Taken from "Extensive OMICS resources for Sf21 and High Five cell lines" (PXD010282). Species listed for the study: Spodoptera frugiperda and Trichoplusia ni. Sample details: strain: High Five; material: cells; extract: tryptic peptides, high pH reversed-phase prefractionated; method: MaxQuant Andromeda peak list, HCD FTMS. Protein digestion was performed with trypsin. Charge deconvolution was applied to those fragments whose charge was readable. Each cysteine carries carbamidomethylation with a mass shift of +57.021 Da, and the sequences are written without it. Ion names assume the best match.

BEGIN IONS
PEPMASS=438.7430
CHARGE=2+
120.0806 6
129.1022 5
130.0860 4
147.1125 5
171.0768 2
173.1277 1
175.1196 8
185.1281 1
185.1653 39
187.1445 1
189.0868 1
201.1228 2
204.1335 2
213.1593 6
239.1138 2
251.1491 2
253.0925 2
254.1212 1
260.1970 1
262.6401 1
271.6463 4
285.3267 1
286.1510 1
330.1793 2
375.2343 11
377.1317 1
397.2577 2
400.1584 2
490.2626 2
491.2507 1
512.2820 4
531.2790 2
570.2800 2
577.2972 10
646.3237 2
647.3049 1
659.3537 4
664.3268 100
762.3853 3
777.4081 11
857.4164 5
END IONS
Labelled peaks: [(175.1196, "y1"), (375.2343, "y3"), (490.2626, "y4"), (577.2972, "y5"), (664.3268, "y6"), (777.4081, "y7"), (213.1593, "b2"), (646.3237, "y6-H2O"), (647.3049, "y6-NH3"), (185.1653, "a2"), (173.1277, "internal IS-CO"), (201.1228, "internal IS"), (377.1317, "internal SSDS")]
Peptide call: VISSDSIR, confident
Calculated monoisotopic mass: 875.4712 Da
Precursor error: +0.2 ppm
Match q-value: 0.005
Observed mass: 875.471 Da
Order not fixed by the main ion series: S6-I7